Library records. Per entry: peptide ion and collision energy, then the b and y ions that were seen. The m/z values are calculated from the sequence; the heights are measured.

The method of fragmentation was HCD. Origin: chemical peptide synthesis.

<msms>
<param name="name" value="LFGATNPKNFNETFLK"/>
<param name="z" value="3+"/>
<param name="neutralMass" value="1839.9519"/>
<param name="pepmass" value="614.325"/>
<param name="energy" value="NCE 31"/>
<x>147.113 260.197 261.160 318.181 407.265 508.313 619.332 637.356 676.354 726.878 751.398 762.396 790.907 864.441 898.467 1012.510 1140.605 1237.658</x>
<intensity>8 11 13 5 5 7 23 2 7 11 4 5 100 50 5 12 4 19</intensity>
<ion>"y1" "y2" "b2" "b3" "y3" "y4" "y10^2+" "y5" "y11^2+" "y12^2+" "y6" "y13^2+" "y14^2+" "y15^2+" "y7" "y8" "y9" "y10"</ion>
</msms>

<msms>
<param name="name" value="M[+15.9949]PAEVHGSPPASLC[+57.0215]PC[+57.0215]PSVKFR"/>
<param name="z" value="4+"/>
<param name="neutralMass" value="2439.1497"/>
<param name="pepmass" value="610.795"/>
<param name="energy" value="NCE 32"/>
<x>175.119 245.095 322.187 341.155 367.221 369.666 413.182 447.237 450.282 461.708 495.763 510.234 539.274 544.244 545.753 549.351 575.778 589.269 636.383 675.836 733.436 759.881 808.408 825.356 893.466 990.519 1150.550</x>
<intensity>20 5 5 4 9 3 9 4 11 11 22 6 14 7 5 7 12 12 14 6 100 10 12 20 11 77 16</intensity>
<ion>"y1" "b2" "y2" "b6^2+" "y6^2+" "b7^2+" "b8^2+" "y7^2+" "y3" "b9^2+" "y8^2+" "b10^2+" "y14^3+" "b5" "b11^2+" "y4" "y9^2+" "b12^2+" "y5" "y11^2+" "y6" "y13^2+" "y14^2+" "b8" "y7" "y8" "y9"</ion>
</msms>

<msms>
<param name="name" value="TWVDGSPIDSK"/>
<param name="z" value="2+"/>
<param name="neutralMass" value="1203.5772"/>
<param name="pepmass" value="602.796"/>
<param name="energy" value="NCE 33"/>
<x>147.113 234.145 288.134 349.172 387.203 462.256 502.230 552.272 559.309 646.341 703.362 818.389 917.457 1103.537</x>
<intensity>10 13 100 15 5 2 2 1 35 6 25 50 74 2</intensity>
<ion>"y1" "y2" "b2" "y3" "b3" "y4" "b4" "y10^2+" "y5" "y6" "y7" "y8" "y9" "y10"</ion>
</msms>

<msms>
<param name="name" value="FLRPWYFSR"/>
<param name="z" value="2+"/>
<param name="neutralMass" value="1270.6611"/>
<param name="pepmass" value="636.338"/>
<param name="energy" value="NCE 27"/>
<x>175.119 261.160 417.261 428.211 506.262 549.282 562.804 700.393 855.415 863.456 1010.525 1011.516 1097.557</x>
<intensity>31 15 47 7 10 4 6 5 100 16 19 8 19</intensity>
<ion>"y1" "b2" "b3" "y6^2+" "y7^2+" "b8^2+" "y8^2+" "b5" "y6" "b6" "b7" "y7" "b8"</ion>
</msms>

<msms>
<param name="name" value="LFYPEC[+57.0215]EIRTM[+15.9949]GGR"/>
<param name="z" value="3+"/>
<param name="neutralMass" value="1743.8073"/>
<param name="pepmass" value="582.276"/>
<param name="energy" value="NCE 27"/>
<x>175.119 261.160 403.719 424.223 468.240 537.245 548.255 612.777 661.303 742.835 816.369</x>
<intensity>1 25 1 2 1 1 5 7 100 66 12</intensity>
<ion>"y1" "b2" "y7^2+" "b3" "y8^2+" "y5" "y9^2+" "y10^2+" "y11^2+" "y12^2+" "y13^2+"</ion>
</msms>

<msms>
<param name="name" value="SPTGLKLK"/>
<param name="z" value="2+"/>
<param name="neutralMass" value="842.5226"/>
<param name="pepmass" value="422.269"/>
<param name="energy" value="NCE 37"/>
<x>147.113 185.092 260.197 279.702 286.140 330.226 343.161 378.753 388.292 456.245 501.376 558.397 584.340 659.445 697.424 756.498</x>
<intensity>43 56 35 3 6 4 7 35 34 5 12 63 1 100 2 6</intensity>
<ion>"y1" "b2" "y2" "y5^2+" "b3" "y6^2+" "b4" "y7^2+" "y3" "b5" "y4" "y5" "b6" "y6" "b7" "y7"</ion>
</msms>

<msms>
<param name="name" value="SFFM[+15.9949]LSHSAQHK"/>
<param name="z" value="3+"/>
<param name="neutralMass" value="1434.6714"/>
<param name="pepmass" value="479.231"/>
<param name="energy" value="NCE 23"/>
<x>147.113 235.108 284.172 285.653 354.183 382.176 397.699 412.230 433.697 454.241 477.213 483.267 527.759 529.212 570.299 601.293 642.296 645.290 674.827 707.358 729.328 794.390 907.474 1152.514</x>
<intensity>1 14 1 1 1 1 2 1 1 3 1 1 10 1 2 100 1 1 3 1 1 1 1 1</intensity>
<ion>"y1" "b2" "y2" "y5^2+" "y6^2+" "b3" "y7^2+" "y3" "b7^2+" "y8^2+" "b8^2+" "y4" "y9^2+" "b4" "y5" "y10^2+" "b5" "b11^2+" "y11^2+" "y6" "b6" "y7" "y8" "b10"</ion>
</msms>